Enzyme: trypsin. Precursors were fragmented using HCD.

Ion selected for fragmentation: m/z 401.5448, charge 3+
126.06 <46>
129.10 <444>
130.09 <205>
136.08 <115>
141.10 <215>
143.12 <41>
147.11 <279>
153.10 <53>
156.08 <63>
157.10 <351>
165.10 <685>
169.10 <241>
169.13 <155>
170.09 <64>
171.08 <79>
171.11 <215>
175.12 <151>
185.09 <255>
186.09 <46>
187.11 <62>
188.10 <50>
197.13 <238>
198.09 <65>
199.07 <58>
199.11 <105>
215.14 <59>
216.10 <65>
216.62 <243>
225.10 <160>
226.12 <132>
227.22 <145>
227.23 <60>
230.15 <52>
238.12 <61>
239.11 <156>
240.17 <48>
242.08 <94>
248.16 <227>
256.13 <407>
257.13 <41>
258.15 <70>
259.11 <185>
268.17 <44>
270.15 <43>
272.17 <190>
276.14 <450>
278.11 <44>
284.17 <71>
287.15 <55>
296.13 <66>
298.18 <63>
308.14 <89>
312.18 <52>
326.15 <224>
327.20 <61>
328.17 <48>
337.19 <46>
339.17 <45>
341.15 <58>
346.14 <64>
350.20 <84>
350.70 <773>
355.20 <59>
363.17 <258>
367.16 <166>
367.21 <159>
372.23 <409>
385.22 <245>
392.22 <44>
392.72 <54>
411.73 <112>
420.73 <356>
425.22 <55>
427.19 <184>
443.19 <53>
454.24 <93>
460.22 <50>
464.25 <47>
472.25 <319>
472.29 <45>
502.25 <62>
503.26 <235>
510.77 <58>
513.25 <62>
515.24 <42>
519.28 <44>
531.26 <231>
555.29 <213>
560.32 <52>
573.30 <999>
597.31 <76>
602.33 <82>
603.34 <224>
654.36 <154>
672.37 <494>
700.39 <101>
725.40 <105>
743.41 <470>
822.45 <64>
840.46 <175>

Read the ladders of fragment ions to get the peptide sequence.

From precursor m/z 401.5448 and charge 3+, the neutral mass comes to 1201.613 Da.

The y ladder begins at 19.018 (water plus a proton) and is read from the C-terminus:
y1 147.11: +128.09 = K
y2 248.16: +101.05 = T
y3 385.22: +137.06 = H
y4 472.25: +87.03 = S
y5 573.30: +101.05 = T
y6 672.37: +99.07 = V
y7 743.41: +71.04 = A
y8 840.46: +97.05 = P
Spacing between the final y ion and MH+: 362.16 = an open gap

Series: b; read from: N-terminus; start: a proton (1.007):
b2 276.14: +275.13 = a gap that may be F + Q, or K + M(+15.99) (this step gives no order)
b3 363.17: +87.03 = S
b4 460.22: +97.05 = P
b5 531.26: +71.04 = A

These steps get as far as <gap 275.13>SPAVTSHTK, leaving the gaps open.

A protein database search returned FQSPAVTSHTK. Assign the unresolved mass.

275.13: FQ, 275.127 by calculation
Peptide mass: 1201.609 Da (calculated).

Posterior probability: 99%
Assignments: y1-H2O 129.10, y1-NH3 130.09, y1 147.11, y2-H2O 230.15, internal SPA-H2O 238.12, y2 248.16, internal SPA 256.13, b2-NH3 259.11, internal PAV 268.17, b2 276.14, y5++ 287.15, internal TSH-H2O 308.14, internal TSH 326.15, b3-NH3 346.14, internal SPAV 355.20, b3 363.17, y3-H2O 367.21, y3 385.22, y8-H2O++ 411.73, y8++ 420.73, internal VTSH 425.22, internal TSHT 427.19, b4-NH3 443.19, y4-H2O 454.24, b4 460.22, y9++ 464.25, y4 472.25, a5 503.26, b5-H2O 513.25, y10-H2O++ 519.28, b5 531.26, y5-H2O 555.29, y5 573.30, y6-H2O 654.36, y6 672.37, y7-H2O 725.40, y7 743.41, y8-H2O 822.45, y8 840.46